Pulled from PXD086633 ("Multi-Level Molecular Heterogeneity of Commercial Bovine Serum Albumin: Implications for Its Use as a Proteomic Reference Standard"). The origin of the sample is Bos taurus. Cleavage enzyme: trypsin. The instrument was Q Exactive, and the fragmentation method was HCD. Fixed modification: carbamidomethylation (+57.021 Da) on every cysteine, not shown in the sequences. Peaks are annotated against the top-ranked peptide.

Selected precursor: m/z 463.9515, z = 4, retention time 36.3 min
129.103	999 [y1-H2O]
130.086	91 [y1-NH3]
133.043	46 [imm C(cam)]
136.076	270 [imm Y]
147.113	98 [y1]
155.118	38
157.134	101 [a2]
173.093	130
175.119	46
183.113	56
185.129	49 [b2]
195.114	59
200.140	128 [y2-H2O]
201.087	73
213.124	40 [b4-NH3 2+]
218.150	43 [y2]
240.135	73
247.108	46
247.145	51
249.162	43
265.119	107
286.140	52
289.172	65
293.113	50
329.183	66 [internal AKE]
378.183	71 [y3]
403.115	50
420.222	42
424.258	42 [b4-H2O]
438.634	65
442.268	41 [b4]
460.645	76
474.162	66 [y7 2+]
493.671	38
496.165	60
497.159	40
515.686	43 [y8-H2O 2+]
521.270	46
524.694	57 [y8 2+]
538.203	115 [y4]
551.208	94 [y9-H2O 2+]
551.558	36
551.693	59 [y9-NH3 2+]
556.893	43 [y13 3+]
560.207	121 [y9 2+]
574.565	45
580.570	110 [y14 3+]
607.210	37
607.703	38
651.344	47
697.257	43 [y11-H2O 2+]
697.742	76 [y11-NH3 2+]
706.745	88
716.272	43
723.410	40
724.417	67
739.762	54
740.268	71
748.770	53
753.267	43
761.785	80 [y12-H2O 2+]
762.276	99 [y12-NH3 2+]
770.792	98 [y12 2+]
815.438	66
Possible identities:
- LAKEYEATLEECCAK and a calcium ion in place of two protons (+37.947 Da), position not fixed by the fragments - probable, 90%
Protein: Albumin (ALB, P02769) | Protein positions: 372-386 | Taxon: Bos taurus | Neutral mass: 1851.777 Da